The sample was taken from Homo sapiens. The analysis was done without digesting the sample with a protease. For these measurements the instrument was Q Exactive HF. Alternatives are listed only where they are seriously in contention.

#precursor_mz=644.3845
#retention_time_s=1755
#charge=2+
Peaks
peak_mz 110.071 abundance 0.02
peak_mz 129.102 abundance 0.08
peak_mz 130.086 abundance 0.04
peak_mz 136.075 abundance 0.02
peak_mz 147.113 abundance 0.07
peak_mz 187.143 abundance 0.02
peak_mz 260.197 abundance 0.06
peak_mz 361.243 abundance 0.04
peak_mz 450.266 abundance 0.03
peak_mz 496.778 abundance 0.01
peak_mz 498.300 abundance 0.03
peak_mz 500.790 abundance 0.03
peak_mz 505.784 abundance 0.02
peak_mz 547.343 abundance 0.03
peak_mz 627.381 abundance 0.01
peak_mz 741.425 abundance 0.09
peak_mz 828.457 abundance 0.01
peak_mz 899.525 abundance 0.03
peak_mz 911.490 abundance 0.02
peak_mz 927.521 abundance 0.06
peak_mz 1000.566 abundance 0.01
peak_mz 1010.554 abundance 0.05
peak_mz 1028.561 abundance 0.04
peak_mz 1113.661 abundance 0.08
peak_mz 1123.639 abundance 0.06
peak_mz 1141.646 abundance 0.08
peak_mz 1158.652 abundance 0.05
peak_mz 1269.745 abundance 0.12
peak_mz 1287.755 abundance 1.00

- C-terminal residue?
  Lysine (K)

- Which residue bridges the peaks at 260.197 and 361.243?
  Gap of 101.046 observed, consistent with residue mass 101.048 for threonine (T).

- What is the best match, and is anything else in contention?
  RVLEKDSVTLK [high, 99%]

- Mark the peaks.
  129.102 → y1-H2O
130.086 → y1-NH3
147.113 → y1
260.197 → y2
361.243 → y3
498.300 → b4
505.784 → b9-H2O 2+
547.343 → y5
741.425 → b6
828.457 → b7
899.525 → a8
927.521 → b8
1010.554 → b9-H2O
1028.561 → b9
1113.661 → y10-H2O
1123.639 → b10-H2O
1141.646 → b10
1287.755 → precursor